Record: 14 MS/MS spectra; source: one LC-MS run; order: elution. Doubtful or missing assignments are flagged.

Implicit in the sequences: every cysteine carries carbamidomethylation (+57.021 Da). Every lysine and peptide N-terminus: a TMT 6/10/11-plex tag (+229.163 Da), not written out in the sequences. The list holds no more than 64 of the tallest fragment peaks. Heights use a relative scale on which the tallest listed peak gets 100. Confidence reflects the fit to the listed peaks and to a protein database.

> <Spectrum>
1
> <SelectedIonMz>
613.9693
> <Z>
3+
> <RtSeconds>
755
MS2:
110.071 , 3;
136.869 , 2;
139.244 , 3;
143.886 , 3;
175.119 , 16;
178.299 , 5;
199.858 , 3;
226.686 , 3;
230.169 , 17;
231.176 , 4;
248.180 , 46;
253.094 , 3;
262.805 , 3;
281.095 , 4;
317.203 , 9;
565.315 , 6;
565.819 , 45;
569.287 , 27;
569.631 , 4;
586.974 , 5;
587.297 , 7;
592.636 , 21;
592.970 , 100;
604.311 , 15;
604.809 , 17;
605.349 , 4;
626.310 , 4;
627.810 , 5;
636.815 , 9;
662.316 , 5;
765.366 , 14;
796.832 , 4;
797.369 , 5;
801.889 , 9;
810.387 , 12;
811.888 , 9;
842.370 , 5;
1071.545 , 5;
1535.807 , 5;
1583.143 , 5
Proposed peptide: no reliable match
Observed mass: 1838.886 Da

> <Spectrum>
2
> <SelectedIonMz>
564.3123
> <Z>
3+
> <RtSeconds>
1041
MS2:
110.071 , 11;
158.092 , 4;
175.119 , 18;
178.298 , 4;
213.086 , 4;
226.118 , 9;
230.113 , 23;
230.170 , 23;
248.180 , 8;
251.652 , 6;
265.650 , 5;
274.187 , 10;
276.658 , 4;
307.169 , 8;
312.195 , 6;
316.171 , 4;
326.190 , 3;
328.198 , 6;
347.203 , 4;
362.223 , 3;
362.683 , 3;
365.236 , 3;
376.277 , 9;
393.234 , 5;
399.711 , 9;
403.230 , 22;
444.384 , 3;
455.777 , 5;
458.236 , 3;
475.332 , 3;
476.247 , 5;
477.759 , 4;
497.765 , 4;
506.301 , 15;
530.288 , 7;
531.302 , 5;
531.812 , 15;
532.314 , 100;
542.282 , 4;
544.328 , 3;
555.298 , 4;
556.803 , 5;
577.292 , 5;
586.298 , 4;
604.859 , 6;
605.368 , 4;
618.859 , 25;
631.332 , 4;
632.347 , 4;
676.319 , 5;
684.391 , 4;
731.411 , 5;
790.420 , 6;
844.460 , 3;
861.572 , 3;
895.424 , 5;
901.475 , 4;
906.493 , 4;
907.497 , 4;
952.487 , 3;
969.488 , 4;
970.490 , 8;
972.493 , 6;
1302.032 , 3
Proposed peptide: unidentified
Observed mass: 1689.915 Da

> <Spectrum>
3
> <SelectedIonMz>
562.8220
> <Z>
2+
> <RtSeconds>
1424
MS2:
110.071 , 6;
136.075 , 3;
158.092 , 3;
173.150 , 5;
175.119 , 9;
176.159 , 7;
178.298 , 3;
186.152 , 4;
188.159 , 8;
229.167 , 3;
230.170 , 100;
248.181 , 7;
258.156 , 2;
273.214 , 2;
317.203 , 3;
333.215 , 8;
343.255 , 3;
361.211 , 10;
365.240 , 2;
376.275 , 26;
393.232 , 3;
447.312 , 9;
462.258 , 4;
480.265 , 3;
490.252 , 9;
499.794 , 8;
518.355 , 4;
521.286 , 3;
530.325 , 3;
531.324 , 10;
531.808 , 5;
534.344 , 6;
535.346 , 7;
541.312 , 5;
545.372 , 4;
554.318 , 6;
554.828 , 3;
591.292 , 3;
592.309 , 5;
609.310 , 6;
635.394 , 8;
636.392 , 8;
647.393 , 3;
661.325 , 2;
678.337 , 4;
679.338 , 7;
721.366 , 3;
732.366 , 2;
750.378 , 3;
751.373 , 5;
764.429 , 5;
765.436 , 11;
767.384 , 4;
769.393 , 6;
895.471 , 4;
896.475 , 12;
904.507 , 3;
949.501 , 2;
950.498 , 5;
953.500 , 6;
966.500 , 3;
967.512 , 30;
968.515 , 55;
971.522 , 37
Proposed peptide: none found
Observed mass: 1123.629 Da

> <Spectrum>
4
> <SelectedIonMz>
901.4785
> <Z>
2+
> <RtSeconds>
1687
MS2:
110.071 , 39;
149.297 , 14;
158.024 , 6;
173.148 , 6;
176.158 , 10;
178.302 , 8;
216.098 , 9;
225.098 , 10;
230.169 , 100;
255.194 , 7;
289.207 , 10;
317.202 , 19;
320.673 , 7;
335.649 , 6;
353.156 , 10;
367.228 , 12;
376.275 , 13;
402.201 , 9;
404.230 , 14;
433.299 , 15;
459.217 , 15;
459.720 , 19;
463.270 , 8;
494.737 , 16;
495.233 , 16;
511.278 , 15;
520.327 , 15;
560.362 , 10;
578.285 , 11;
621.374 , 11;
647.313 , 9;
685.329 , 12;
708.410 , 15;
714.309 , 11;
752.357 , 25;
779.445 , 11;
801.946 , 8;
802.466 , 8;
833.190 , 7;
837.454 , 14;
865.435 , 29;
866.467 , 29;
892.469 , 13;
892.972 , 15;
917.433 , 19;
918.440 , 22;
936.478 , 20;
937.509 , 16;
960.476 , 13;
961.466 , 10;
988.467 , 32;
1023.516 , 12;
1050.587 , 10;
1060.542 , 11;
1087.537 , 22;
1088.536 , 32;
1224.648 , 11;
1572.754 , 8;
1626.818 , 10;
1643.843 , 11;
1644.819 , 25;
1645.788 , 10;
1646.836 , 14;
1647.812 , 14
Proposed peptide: no confident match
Observed mass: 1800.942 Da

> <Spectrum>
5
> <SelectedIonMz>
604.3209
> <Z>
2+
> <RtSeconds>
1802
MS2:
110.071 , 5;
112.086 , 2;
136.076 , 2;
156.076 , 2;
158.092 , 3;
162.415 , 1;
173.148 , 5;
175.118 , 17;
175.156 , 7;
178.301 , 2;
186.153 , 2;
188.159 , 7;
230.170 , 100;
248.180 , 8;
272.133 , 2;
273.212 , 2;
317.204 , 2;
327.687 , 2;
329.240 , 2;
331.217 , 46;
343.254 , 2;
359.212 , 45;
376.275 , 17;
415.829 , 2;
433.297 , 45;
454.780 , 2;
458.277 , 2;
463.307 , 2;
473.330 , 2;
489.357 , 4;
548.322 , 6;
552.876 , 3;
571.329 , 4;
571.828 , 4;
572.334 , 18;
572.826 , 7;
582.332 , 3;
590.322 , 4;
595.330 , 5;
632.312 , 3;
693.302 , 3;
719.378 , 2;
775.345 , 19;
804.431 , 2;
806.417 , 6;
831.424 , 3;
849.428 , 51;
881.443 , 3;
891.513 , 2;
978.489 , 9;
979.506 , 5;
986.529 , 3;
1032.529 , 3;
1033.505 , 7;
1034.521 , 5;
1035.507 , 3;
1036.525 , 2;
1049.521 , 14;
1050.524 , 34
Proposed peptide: no confident match
Observed mass: 1206.627 Da

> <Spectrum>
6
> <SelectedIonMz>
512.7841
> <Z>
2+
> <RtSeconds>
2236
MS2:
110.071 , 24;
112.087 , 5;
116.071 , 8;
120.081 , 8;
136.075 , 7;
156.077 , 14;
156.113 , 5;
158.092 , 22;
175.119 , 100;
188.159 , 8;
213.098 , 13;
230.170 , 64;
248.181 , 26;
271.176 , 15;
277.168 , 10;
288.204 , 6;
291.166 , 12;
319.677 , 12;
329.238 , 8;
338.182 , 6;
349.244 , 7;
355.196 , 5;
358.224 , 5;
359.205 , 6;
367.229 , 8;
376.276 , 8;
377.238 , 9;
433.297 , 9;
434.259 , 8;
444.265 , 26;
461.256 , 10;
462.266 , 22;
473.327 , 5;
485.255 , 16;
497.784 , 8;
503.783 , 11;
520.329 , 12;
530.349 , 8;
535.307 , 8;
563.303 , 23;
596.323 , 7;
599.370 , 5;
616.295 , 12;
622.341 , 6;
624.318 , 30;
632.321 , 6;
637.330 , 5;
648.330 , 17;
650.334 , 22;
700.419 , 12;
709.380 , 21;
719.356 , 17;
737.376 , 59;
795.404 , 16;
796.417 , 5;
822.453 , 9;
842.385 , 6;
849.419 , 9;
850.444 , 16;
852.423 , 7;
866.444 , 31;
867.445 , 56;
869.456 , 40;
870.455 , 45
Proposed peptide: FGESSLR
Probability correct: 0.80
Observed mass: 1023.554 Da
Matched peaks:
- 112.087: immonium R-NH3
- 120.081: immonium F
- 158.092: y1-NH3
- 175.119: y1
- 230.170: whole tag
- 271.176: y2-NH3
- 288.204: y2
- 349.244: a1
- 377.238: b1
- 434.259: b2
- 462.266: y4
- 503.783: precursor-H2O^2
- 535.307: a3
- 563.303: b3
- 622.341: a4
- 632.321: b4-H2O
- 648.330: y6
- 650.334: b4
- 719.356: b5-H2O
- 822.453: a6
- 850.444: b6

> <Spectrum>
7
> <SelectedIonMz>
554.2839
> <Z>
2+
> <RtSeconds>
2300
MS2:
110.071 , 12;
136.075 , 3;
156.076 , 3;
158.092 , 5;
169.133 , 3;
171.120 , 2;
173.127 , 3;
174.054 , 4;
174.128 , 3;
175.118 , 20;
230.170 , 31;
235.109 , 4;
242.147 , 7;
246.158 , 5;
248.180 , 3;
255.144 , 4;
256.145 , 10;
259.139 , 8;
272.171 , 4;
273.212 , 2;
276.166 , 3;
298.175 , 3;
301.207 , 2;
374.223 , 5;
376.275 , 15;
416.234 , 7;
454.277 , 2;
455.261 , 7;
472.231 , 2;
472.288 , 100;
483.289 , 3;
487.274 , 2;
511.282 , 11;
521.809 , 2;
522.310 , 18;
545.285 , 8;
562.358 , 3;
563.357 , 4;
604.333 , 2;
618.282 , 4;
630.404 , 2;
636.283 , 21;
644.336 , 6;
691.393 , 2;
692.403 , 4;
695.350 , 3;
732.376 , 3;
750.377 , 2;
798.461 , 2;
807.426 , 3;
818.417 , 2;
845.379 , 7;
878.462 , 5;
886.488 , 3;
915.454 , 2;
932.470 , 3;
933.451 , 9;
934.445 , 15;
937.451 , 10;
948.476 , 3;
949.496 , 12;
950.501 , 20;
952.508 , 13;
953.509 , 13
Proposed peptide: unassigned
Observed mass: 1106.553 Da

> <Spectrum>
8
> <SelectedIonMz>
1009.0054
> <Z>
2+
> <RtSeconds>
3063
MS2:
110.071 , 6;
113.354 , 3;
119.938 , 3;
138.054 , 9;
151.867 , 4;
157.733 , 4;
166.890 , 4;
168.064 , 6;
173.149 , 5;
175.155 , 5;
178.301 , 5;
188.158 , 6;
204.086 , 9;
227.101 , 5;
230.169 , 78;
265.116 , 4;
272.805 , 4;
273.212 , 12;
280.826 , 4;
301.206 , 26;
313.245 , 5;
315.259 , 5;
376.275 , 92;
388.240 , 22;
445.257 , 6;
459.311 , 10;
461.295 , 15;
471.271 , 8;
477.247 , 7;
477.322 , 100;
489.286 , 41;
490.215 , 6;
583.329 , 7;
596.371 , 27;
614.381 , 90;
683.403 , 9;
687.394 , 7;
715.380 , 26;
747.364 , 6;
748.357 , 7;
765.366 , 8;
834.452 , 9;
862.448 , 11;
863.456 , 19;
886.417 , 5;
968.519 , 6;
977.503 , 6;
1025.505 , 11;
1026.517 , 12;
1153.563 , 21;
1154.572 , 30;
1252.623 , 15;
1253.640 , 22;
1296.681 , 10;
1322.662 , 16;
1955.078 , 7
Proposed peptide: none found
Observed mass: 2015.996 Da

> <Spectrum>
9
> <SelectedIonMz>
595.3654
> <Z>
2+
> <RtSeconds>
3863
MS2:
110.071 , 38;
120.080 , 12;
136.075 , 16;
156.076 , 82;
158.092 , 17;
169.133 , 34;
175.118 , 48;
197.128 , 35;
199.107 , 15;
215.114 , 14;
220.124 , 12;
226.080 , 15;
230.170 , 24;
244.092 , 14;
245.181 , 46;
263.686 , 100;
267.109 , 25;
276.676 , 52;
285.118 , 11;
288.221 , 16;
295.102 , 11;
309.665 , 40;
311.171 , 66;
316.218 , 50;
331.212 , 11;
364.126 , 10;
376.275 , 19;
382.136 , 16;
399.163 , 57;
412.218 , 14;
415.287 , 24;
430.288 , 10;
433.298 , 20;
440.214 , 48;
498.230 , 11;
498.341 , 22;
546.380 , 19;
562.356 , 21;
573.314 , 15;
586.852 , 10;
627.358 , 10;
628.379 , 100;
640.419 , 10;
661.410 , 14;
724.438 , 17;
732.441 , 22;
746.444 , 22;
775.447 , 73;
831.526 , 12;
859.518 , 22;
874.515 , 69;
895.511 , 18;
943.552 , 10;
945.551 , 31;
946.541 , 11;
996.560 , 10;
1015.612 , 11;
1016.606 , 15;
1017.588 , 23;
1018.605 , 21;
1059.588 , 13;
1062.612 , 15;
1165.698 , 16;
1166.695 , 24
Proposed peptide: unassigned
Observed mass: 1188.716 Da

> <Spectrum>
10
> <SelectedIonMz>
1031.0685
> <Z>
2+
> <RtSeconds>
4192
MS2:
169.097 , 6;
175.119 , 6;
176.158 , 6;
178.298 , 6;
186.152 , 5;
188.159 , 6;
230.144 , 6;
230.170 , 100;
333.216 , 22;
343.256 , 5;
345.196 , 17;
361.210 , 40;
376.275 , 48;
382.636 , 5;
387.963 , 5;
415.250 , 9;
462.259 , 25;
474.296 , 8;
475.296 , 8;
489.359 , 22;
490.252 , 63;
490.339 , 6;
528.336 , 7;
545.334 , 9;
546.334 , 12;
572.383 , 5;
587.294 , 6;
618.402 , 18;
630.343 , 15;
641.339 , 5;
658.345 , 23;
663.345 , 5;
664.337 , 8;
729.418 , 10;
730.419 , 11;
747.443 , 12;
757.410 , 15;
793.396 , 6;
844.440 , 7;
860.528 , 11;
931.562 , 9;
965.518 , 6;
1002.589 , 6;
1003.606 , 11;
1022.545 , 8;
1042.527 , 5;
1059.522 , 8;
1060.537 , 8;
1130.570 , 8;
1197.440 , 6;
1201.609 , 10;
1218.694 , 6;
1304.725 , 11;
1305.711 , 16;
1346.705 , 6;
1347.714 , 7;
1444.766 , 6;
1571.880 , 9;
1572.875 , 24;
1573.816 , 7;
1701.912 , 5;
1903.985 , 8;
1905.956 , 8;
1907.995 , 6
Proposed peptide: MEPAVSSQAAIEELK
Probability correct: 0.99
Bonds covered: 11 of 14 | Observed mass: 2060.122 Da
Matched peaks:
- 169.097: PA internal
- 230.170: whole tag
- 333.216: a1
- 361.210: b1
- 376.275: y1
- 462.259: a2
- 489.359: y2
- 490.252: b2
- 618.402: y3
- 630.343: a4
- 658.345: b4
- 729.418: a5
- 730.419: y4-NH3
- 747.443: y4
- 757.410: b5
- 844.440: b6
- 860.528: y5
- 931.562: y6
- 1022.545: precursor-NH3^2
- 1130.570: b9
- 1201.609: b10
- 1304.725: y10
- 1571.880: y13

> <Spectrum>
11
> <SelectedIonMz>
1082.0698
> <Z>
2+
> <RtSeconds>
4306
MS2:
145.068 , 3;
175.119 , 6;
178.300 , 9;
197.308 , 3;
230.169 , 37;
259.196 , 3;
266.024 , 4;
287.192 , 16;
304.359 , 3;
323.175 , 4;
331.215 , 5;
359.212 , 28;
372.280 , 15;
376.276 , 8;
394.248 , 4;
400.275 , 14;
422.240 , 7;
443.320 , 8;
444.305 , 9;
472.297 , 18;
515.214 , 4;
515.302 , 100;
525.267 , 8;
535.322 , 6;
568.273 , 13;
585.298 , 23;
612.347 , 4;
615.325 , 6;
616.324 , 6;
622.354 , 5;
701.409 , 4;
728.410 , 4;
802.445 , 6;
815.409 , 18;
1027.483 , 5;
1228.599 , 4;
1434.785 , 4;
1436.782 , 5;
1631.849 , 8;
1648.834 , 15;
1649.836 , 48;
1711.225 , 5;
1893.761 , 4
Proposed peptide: GIDPPQVLSPDMVPPSER
Probability correct: 0.90
Bonds covered: 7 of 17 | Observed mass: 2162.125 Da
Matched peaks:
- 175.119: y1
- 230.169: whole tag
- 259.196: a1
- 287.192: b1
- 372.280: a2
- 400.275: b2
- 422.240: PPQV internal
- 515.302: b3
- 535.322: PPQVL internal
- 568.273: y5-NH3
- 585.298: y5
- 622.354: PPQVLS internal
- 815.409: y7
- 1027.483: y9
- 1648.834: y15

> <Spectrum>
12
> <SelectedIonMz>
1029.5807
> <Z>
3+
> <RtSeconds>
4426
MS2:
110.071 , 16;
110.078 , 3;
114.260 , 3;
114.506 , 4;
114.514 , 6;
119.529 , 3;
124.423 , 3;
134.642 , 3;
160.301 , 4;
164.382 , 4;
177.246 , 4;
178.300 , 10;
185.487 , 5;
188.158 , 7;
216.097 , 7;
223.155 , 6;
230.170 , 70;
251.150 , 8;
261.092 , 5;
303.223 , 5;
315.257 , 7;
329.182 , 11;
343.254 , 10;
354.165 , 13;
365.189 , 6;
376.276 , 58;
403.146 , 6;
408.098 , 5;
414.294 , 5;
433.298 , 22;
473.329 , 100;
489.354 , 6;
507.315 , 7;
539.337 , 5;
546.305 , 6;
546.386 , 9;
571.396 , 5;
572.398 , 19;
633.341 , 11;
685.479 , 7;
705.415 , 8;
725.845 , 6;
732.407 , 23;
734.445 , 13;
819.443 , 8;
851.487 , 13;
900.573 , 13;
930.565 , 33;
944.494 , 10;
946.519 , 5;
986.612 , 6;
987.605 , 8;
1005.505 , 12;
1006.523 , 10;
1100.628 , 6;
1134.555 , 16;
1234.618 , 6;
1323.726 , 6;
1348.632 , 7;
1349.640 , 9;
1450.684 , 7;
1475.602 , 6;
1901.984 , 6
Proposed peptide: unidentified
Observed mass: 3085.720 Da

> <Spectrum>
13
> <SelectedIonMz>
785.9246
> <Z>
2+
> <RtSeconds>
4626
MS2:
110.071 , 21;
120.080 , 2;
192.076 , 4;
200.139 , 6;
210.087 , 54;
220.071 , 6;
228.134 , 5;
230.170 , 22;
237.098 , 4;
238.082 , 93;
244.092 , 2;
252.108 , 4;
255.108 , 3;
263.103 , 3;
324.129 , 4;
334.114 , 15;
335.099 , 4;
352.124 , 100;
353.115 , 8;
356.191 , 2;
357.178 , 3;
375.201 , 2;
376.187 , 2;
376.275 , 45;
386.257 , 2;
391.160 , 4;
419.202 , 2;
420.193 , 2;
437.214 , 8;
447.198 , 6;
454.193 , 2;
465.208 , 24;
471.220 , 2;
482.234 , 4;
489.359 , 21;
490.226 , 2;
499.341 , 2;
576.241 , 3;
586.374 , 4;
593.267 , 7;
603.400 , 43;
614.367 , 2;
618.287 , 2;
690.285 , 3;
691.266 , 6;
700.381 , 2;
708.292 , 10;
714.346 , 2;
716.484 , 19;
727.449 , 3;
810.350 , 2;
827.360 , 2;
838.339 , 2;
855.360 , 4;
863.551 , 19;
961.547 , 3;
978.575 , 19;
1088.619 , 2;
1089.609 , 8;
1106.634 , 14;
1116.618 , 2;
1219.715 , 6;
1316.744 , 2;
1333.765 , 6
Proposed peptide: unassigned
Observed mass: 1569.835 Da

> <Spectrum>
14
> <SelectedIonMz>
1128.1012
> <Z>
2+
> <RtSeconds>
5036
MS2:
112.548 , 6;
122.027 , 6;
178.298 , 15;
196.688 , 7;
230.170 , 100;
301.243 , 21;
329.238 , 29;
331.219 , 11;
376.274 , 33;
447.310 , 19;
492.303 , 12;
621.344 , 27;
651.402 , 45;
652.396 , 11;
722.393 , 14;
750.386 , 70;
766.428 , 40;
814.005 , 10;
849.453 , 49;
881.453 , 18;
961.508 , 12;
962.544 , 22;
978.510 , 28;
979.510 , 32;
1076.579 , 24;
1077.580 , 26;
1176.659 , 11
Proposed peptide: unidentified
Observed mass: 2254.188 Da

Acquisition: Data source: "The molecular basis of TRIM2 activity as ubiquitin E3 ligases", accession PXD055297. The study covers Homo sapiens and Mus musculus. The sample: method: TMT isobaric labelling, high pH reversed-phase fractionation, nanoLC-MS/MS DDA; fraction: fraction 10. Proteolytic enzyme: trypsin. Which fragmentation method? HCD.